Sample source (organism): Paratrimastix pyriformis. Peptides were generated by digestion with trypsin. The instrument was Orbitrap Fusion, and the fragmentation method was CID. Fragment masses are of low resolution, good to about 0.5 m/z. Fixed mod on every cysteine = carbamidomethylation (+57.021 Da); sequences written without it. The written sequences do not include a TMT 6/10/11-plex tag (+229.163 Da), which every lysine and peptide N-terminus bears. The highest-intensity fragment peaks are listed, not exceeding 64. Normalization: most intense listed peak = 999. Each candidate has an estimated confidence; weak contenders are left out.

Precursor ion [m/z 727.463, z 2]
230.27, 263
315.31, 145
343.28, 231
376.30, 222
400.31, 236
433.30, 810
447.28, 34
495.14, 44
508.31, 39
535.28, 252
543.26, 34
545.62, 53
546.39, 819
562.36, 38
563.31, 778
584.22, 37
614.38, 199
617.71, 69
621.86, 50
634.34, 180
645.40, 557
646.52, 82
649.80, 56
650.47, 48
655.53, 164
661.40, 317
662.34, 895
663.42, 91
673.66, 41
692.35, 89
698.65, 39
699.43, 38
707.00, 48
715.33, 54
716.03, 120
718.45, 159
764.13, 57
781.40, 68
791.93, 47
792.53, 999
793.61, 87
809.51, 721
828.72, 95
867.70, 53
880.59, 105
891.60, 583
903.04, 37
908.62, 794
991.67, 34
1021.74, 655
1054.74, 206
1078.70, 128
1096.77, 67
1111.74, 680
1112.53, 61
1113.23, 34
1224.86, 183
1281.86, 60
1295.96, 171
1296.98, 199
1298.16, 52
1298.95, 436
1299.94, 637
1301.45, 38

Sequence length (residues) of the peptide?
Peptide length = 9 residues.

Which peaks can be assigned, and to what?
376.30	y1 +K
433.30	y2 +G
546.39	y3 +I
645.40	y4 +V
792.53	y5 +F
891.60	y6 +V
1054.74	y7 +Y
1111.74	y8 +G
343.28	b1 +L
400.31	b2 +G
563.31	b3 +Y
662.34	b4 +V
809.51	b5 +F
908.62	b6 +V
1021.74	b7 +I
1078.70	b8 +G
315.31	a1
535.28	a3
781.40	a5
880.59	a6
718.45	parent-H2O²⁺
646.52	y4+i
663.42	b4+i
793.61	y5+i

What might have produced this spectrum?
{"LGYVFVIGK": "very high, 99%"}

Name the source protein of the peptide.
40S ribosomal protein S4 (PAPYR_1724, A0ABQ8UVP0), residues 222 to 230.

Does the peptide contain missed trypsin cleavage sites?
None present.